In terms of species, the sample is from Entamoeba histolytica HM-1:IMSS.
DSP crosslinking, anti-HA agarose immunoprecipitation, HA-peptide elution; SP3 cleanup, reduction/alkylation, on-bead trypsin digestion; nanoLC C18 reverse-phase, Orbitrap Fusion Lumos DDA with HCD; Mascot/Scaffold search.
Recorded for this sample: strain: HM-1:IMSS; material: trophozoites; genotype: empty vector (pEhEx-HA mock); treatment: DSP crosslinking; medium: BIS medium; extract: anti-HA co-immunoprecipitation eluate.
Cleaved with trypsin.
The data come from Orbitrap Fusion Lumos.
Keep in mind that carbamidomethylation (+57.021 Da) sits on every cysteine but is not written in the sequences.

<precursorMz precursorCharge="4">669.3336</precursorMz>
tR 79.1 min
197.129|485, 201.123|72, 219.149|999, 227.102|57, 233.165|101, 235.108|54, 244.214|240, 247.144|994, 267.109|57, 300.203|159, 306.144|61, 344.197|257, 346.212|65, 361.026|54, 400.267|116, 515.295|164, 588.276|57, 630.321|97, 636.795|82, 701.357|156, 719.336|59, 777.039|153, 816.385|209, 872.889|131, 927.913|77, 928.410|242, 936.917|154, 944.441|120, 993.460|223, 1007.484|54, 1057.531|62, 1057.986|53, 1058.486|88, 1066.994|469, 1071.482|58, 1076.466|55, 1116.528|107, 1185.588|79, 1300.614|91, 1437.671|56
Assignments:
mz,ion
400.267,y3+ +RPK
515.295,y4+ +D
630.321,y5+ +D
701.357,y6+ +A
816.385,y7+ +D
944.441,y8+ +Q
1057.531,y9+ +L
1185.588,y10+ +Q
1300.614,y11+ +D
1437.671,y12+ +H
719.336,y12++
872.889,y14++ +CF
936.917,y15++ +Q
993.460,y16++ +I
1066.994,y17++ +F
1116.528,y18++ +V
777.039,y19+++ +P
247.144,b2+ +VF
346.212,b3+ +V
927.913,y15-H2O++
928.410,y15-NH3++
1057.986,y17-H2O++
1058.486,y17-NH3++
219.149,a2+
197.129,int(VP)
344.197,int(FVP)
Proposed peptide: VFVPVFIQCFHDQLQDADDRPK
Reliability: very strong, 99%
Modified residues: only the fixed ones
Formula: C121H180N32O35S
Mass error: +1.6 ppm
Bond coverage: 17 of 21
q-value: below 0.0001
Species: Entamoeba histolytica
Precursor neutral mass: 2673.305 Da